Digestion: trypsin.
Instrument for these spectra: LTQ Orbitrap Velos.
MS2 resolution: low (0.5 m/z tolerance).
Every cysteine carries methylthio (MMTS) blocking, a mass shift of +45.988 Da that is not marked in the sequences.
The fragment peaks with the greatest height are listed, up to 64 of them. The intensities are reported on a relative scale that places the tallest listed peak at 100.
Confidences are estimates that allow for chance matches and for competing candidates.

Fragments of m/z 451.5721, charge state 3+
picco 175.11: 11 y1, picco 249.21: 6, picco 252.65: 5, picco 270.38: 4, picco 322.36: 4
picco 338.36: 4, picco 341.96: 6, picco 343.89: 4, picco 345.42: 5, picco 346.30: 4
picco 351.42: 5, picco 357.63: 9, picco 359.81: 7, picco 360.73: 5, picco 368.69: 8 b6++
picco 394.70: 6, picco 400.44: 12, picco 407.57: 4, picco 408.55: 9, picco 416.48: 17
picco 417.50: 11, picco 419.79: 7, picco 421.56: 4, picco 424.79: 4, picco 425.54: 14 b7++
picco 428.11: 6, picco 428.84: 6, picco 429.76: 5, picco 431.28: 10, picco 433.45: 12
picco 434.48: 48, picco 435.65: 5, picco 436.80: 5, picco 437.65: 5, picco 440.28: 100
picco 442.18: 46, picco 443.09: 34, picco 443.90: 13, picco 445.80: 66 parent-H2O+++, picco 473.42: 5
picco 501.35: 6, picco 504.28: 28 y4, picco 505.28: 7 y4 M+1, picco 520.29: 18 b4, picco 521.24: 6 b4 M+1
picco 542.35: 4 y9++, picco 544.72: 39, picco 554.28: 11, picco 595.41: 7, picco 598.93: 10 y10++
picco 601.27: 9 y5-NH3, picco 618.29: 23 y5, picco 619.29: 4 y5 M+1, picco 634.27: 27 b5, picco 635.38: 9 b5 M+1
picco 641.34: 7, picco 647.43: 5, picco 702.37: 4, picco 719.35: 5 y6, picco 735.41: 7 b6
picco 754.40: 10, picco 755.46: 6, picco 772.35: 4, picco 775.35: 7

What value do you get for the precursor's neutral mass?
1351.694 Da = 3 × (m/z − 1.00728).

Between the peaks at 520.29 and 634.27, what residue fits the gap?
The interval measures 113.98 and matches asparagine (N), residue mass 114.04.

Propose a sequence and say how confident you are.
- RLSYNTNSNKR	firm